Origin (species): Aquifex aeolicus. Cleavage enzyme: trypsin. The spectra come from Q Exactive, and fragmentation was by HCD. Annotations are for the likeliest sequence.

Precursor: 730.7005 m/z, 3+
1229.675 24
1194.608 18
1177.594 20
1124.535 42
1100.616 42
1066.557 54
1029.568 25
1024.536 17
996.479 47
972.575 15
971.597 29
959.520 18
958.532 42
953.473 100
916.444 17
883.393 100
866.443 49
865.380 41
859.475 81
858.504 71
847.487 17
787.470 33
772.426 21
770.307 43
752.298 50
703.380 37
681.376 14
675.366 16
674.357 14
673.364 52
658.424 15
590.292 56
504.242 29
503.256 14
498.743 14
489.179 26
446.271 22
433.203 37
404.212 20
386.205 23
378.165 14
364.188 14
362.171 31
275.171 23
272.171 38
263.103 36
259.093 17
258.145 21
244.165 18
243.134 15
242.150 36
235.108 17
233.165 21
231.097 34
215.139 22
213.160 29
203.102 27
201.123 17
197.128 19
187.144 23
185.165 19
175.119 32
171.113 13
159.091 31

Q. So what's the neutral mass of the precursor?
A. From (m/z − 1.00728) × 3 we get 2189.080 Da.

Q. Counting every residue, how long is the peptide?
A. It has 17 residues.

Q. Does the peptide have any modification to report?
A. No, none to report.

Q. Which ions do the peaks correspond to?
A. 275.171 y2 +QK, 404.212 y3 +E, 590.292 y4 +W, 703.380 y5 +L, 866.443 y6 +Y, 953.473 y7 +S, 1066.557 y8 +I, 1194.608 y9 +Q, 770.307 b6, 883.393 b7 +L, 996.479 b8 +L, 498.743 b8(2+), 1124.535 b9 +Q, 258.145 y2-NH3, 386.205 y3-H2O, 1177.594 y9-NH3, 752.298 b6-H2O, 865.380 b7-H2O, 187.144 internal TL-CO, 197.128 internal TL-H2O, 201.123 internal IS, 203.102 internal TT, 215.139 internal TL, 231.097 internal ET, 242.150 internal LQ, 364.188 internal ISY, 159.091 W immonium

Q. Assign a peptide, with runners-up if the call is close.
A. HWDETTLLQISYLWEQK
Confidence: 99%

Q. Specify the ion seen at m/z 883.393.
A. The signal at m/z 883.393 corresponds to b7, namely the first 7 residues (HWDETTL), charge 1+.